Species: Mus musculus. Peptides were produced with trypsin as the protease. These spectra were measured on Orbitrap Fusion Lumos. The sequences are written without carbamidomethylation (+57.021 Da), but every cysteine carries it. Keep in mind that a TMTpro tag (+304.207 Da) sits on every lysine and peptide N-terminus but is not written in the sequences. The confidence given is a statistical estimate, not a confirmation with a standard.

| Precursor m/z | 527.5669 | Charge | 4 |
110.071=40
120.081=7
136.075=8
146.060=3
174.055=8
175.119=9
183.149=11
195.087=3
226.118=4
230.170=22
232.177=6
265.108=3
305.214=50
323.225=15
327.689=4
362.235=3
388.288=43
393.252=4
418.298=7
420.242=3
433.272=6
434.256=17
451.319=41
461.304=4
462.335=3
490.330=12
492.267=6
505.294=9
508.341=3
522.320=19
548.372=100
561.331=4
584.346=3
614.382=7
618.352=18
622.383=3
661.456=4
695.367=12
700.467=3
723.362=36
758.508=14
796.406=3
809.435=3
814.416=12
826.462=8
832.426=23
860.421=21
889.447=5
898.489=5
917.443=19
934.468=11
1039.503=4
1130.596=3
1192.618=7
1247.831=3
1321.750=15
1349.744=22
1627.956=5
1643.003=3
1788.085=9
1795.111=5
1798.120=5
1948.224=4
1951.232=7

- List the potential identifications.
  EAW(+31.99)HGKPLPK, 0.90

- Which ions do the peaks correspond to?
  110.071 immonium H; 195.087 int HG; 305.214 intact tag; 434.256 b1; 451.319 y1; 462.335 int GK-CO; 490.330 int GK; 505.294 b2; 548.372 y2; 661.456 y3; 695.367 a3; 700.467 int GKPL; 723.362 b3; 758.508 y4; 832.426 a4; 860.421 b4; 889.447 a5; 917.443 b5; 1247.831 y6; 1321.750 a6; 1349.744 b6

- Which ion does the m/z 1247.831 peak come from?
  The peak at m/z 1247.831 belongs to y6, i.e. the last 6 residues (GKPLPK), charge 1+.

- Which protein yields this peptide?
  Transketolase (Tkt, P40142), residues 255 to 264.